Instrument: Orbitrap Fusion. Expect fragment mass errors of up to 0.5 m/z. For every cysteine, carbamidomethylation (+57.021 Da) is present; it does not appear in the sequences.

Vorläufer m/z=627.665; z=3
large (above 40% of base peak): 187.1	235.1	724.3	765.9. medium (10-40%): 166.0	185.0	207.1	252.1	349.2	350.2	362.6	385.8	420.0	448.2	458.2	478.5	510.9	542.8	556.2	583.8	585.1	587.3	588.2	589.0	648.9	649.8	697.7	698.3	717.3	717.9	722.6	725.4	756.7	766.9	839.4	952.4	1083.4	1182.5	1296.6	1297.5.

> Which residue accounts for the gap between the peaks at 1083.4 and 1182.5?
A residue mass of 99.1, that of valine (V), matches the observed gap of 99.1.

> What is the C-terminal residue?
Lysine, written K.

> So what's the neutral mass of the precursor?
Taking the proton mass 1.00728 off the m/z and then multiplying by 3 gives 1879.973 Da.

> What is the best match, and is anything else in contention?
DVK[+8.0142]PHNVMIDHEHR[+10.0083]K[+8.0142] (99%)

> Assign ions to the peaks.
- 458.2: y3 +HR[+10.0083]K[+8.0142]
- 587.3: y4 +E
- 724.3: y5 +H
- 839.4: y6 +D
- 952.4: y7 +I
- 1083.4: y8 +M
- 1182.5: y9 +V
- 1296.6: y10 +N
- 648.9: y10(2+)
- 717.3: y11(2+) +H
- 478.5: y11(3+)
- 765.9: y12(2+) +P
- 510.9: y12(3+)
- 556.2: y13(3+) +K[+8.0142]
- 448.2: b4
- 187.1: a2
- 725.4: y5+i
- 1297.5: y10+i

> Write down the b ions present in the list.
b4.

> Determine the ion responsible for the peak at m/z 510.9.
The m/z 510.9 peak is y12(3+), meaning the last 12 residues (PHNVMIDHEHRK), charge 3+.

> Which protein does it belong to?
Casein kinase II subunit alpha (CSNK2A1, P68400), residues 156 to 170 (not unique: other genes encoding it, 1).